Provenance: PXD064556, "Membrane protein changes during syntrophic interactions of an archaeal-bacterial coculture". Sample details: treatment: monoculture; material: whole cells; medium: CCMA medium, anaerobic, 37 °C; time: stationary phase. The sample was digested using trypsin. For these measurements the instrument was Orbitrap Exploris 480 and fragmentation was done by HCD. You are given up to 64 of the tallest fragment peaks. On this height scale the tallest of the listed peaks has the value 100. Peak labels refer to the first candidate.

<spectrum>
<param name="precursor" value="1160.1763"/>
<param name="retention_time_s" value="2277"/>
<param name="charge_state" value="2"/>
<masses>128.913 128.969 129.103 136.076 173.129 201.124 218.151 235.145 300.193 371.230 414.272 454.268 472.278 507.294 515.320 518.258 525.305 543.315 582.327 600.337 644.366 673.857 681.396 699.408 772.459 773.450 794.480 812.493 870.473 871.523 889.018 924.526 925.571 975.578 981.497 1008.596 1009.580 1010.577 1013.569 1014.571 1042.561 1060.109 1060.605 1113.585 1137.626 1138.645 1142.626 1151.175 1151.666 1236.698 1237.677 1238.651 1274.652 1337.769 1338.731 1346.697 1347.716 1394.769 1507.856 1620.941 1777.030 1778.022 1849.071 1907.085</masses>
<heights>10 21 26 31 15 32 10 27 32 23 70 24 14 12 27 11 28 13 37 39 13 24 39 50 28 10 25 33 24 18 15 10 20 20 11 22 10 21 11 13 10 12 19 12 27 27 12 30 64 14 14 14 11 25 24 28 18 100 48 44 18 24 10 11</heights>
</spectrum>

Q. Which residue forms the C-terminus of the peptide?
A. The residue is lysine (K).

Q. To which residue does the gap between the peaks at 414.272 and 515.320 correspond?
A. A gap of 101.048 fits threonine (T), residue mass 101.048.

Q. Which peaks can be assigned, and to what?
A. 218.151 y(2), 414.272 y(4), 515.320 y(5), 644.366 y(6), 772.459 y(7), 871.523 y(8), 1008.596 y(9), 1137.626 y(10), 1236.698 y(11), 1394.769 y(13), 1507.856 y(14), 1620.941 y(15), 1777.030 y(17), 889.018 y(17)²⁺, 924.526 y(18)²⁺, 1010.577 y(20)²⁺, 1060.109 y(21)²⁺, 201.124 b(2), 300.193 b(3), 371.230 b(4), 472.278 b(5), 543.315 b(6), 600.337 b(7), 699.408 b(8), 812.493 b(9), 925.571 b(10), 129.103 y(1)-H2O, 454.268 b(5)-H2O, 525.305 b(6)-H2O, 582.327 b(7)-H2O, 681.396 b(8)-H2O, 794.480 b(9)-H2O, 173.129 a(2), 1151.175 parent-H2O²⁺, 1151.666 parent-NH3²⁺, 1060.605 y(21)²⁺ isotope, 1778.022 y(17) isotope

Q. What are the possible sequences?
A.
1) SLVATAGVLLGTVEHVKETPVAK [99%]

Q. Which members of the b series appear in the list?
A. b2, b3, b4, b5, b6, b7, b8, b9 and b10.

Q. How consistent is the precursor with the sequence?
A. Calculated m/z: 1160.1677; error: +7.4 ppm.

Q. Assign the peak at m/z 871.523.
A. The peak at m/z 871.523 comes from y(8), that is, the last 8 residues (VKETPVAK), charge 1+.